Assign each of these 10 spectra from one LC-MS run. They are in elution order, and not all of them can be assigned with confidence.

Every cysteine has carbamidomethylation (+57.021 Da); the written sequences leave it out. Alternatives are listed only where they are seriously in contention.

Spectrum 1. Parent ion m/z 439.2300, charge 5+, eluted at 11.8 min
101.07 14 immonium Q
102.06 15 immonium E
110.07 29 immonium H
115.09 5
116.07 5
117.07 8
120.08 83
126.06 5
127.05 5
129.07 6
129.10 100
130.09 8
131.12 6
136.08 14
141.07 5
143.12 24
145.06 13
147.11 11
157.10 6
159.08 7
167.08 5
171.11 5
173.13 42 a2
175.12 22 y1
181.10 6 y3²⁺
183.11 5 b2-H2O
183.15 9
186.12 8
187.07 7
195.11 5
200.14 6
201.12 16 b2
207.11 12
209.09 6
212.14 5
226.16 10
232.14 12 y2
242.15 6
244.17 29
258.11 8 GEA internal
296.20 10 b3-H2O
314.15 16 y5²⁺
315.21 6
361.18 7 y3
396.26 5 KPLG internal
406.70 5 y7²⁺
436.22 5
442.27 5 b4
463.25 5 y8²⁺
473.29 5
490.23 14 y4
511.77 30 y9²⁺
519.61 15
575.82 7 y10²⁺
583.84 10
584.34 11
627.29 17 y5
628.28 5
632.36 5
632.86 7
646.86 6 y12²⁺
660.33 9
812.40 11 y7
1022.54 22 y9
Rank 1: LSLQPSSGEAAKPLGKHEEGR picked at isotope +1 - weak, 60% or LSLQ(deam)PSSGEAAKPLGKHEEGR - very weak, 25%

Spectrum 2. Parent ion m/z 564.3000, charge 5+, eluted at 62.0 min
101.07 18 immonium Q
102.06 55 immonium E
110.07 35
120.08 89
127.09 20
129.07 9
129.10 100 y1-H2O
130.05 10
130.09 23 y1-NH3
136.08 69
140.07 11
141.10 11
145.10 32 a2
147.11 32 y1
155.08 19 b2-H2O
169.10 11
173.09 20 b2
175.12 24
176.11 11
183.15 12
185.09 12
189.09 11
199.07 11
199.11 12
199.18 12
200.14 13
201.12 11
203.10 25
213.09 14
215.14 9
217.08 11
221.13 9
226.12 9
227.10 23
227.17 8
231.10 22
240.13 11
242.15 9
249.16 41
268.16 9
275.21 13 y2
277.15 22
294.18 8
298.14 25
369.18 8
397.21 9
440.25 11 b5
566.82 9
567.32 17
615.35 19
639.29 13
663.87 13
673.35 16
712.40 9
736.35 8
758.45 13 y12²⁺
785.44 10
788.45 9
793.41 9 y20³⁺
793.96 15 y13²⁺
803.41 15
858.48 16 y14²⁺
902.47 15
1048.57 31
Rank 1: TAGPLESSETEEASQLKERLEKEKK - strong, 90%
Mods: none; Share of listed intensity explained: 31%; Residues the ladder does not order: T1-A2, G3-L5, E6-E11, S14-E23

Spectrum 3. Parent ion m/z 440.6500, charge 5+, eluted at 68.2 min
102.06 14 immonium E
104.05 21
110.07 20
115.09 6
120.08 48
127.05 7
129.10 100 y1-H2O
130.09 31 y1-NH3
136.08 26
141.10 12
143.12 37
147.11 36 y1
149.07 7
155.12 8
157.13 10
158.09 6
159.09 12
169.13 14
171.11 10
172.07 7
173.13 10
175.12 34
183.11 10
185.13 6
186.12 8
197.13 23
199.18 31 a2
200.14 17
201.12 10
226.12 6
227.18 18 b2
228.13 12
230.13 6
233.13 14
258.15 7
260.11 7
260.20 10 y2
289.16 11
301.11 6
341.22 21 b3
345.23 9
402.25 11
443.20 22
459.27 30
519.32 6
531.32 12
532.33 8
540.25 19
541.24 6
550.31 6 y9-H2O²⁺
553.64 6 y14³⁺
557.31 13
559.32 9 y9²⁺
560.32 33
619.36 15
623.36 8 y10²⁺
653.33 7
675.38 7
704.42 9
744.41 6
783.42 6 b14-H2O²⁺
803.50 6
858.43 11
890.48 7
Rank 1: ILNLSGNELKSERELDKIK - strong, 90%
Mods: none; Share of listed intensity explained: 31%; Residues the ladder does not order: L4-S5, G6-L9, S11-K17

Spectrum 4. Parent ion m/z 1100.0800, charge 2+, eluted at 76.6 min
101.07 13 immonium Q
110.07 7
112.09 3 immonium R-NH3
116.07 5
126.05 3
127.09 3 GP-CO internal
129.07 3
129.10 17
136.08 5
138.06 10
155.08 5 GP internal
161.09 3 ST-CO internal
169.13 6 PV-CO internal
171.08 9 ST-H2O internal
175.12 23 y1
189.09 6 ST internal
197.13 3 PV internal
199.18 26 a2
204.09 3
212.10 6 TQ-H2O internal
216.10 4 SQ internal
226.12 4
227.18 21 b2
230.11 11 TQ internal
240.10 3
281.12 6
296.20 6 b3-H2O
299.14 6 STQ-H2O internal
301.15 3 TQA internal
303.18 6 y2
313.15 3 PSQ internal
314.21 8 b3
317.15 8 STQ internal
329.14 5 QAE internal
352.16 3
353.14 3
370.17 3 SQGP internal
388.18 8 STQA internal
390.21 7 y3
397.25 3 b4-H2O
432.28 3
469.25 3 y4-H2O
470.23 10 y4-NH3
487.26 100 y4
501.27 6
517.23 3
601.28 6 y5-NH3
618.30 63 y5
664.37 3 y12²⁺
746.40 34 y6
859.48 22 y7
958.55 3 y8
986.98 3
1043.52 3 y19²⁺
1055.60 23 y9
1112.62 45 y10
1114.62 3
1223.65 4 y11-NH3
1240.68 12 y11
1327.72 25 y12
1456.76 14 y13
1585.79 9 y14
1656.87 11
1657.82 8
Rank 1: LLSTQAEESQGPVLKMPSQR - very strong, 99%
Mods: none; Share of listed intensity explained: 85%; Residues the ladder does not order: T4-A6

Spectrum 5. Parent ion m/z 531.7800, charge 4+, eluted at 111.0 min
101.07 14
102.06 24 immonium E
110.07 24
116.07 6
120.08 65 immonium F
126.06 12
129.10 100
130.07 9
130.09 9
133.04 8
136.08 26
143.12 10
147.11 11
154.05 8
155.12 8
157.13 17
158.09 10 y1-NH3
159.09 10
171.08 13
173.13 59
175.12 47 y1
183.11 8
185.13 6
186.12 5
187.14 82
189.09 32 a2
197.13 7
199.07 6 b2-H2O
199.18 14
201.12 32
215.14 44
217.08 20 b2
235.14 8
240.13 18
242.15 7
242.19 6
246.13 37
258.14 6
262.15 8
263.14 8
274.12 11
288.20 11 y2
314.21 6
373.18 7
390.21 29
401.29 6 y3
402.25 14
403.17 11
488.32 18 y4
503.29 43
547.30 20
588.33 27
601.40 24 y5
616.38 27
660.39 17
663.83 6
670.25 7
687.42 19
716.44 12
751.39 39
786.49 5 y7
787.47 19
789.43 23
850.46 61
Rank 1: SEEKISDSEGFKANLSLLR picked at isotope +1 - moderate, 70% or SEEKISDSEGFKAN(deam)LSLLR - very weak, 20%

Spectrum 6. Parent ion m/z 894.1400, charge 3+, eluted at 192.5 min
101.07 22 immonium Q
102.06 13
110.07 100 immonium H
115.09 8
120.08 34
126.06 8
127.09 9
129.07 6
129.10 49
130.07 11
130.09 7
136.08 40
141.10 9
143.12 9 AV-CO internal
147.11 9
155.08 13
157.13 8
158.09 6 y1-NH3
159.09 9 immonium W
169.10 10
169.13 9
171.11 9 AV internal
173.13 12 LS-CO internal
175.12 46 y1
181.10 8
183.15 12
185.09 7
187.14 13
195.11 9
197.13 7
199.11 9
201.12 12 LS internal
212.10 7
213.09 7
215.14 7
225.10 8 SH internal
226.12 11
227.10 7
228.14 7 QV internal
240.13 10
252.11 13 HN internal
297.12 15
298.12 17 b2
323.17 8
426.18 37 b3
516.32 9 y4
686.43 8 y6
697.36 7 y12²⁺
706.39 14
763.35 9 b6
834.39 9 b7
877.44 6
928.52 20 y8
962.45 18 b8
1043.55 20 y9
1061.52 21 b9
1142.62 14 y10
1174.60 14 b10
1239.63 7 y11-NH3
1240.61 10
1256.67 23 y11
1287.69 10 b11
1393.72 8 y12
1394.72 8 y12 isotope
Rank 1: (pyro)-QWQLSHAQVLLHNVDNQAVLLDR - very strong, 99%
Mods: cyclisation to pyroglutamate on the N-terminus; Share of listed intensity explained: 55%; Residues the ladder does not order: Q1-W2, L4-H6, N16-Q17, A18-V19, L20-D22

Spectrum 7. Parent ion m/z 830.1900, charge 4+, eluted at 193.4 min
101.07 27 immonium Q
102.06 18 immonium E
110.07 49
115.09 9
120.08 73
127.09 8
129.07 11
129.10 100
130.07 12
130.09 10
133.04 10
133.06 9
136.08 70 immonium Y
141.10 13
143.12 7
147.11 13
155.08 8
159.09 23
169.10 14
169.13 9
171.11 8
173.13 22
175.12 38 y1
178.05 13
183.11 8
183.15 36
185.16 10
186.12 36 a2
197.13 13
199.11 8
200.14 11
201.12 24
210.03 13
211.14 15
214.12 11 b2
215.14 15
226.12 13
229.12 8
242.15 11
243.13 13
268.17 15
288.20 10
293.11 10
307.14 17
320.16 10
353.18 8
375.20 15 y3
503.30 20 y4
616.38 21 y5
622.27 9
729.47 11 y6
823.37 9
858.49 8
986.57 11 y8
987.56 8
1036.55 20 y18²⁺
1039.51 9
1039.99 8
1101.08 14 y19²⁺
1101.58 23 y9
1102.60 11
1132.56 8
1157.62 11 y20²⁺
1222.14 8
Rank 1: NVKYELQQLEGSSDRILELDQELIKAER picked at isotope +1 - moderate, 80% or NVKYELQQ(deam)LEGSSDRILELDQELIKAER - very weak, 5%

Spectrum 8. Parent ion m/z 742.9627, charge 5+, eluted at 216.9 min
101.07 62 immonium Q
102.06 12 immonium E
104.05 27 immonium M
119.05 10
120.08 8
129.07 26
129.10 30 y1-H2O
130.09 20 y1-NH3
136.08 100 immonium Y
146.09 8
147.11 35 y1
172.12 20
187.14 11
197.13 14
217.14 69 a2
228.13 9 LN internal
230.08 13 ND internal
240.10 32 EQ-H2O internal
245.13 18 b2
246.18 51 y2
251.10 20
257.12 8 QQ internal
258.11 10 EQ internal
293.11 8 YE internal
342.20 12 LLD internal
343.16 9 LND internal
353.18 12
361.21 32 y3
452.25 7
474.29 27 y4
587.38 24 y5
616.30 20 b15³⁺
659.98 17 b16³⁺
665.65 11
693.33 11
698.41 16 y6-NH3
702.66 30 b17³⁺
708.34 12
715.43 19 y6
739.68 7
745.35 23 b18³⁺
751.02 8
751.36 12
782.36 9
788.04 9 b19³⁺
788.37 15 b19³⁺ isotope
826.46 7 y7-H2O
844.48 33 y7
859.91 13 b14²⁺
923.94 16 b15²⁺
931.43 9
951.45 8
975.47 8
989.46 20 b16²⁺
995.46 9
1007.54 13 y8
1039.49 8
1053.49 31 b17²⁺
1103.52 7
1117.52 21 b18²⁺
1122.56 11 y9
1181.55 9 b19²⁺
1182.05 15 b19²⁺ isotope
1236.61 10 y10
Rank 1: MLTDKEREMAEIRDQMQQQLNDYEQLLDVK - very strong, 99%
Mods: none; Share of listed intensity explained: 79%; Residues the ladder does not order: M1-L2, T3-D14

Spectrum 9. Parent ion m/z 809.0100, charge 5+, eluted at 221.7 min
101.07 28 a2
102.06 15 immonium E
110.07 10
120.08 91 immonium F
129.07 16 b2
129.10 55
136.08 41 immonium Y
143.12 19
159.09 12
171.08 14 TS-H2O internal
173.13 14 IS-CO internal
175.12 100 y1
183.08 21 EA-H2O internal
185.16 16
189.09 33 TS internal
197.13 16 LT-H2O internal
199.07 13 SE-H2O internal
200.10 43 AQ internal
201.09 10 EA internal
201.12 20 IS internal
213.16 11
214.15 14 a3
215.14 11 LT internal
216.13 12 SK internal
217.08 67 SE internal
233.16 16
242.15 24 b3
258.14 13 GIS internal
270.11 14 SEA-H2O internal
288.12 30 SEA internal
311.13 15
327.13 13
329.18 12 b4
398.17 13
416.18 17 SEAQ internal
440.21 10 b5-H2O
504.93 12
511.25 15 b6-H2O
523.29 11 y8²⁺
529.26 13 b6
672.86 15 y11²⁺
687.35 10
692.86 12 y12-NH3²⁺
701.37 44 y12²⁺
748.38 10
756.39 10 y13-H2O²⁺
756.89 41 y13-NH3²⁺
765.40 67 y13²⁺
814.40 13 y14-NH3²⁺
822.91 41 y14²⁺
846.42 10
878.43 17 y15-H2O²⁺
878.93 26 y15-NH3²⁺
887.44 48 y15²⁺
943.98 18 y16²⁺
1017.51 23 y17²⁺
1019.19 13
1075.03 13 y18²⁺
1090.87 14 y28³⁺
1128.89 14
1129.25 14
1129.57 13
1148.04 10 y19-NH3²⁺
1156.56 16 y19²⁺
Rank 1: AGISEAQLTDAETSKLIYDFIEDQGGLEAVRQEMRR picked at isotope +1 - strong, 90%
Mods: none; Share of listed intensity explained: 81%; Residues the ladder does not order: A1-G2, E5-A6, Q7-L8, T9-I17, G26-E28, A29-R35

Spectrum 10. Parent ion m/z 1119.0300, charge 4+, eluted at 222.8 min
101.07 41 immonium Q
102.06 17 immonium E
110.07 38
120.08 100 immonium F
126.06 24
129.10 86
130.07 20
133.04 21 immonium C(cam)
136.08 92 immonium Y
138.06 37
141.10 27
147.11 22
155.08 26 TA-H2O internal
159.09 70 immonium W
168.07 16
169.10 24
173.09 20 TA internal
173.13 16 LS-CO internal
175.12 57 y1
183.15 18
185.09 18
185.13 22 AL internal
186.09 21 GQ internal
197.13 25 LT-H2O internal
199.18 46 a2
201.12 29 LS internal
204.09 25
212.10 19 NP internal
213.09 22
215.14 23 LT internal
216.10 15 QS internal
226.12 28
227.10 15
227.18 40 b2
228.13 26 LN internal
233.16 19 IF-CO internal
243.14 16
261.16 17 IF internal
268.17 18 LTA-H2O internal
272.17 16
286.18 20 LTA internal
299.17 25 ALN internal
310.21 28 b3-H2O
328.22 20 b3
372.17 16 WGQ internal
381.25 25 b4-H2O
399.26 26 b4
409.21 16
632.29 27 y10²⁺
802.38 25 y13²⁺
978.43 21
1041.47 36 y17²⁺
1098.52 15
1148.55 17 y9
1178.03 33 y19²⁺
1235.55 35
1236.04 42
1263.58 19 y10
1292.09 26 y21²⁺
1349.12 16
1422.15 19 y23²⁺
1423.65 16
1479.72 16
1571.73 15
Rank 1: LLTALNECTEWGQIFILDCLSNYNPKDDREAQSICER picked at isotope +1 - strong, 85%
Mods: only the fixed ones; Share of listed intensity explained: 64%; Residues the ladder does not order: L5-I14, F15-I16, L17-D18, C19-L20, S21-N24, P25-D27, R29-E36

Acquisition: Species of origin: Homo sapiens. Recorded for this sample: material: peripheral blood mononuclear cells; treatment: untreated control; extract: nuclear proteins; method: Q Exactive LC-MS/MS. Digestion of the proteins employed trypsin. Fragmentation by HCD.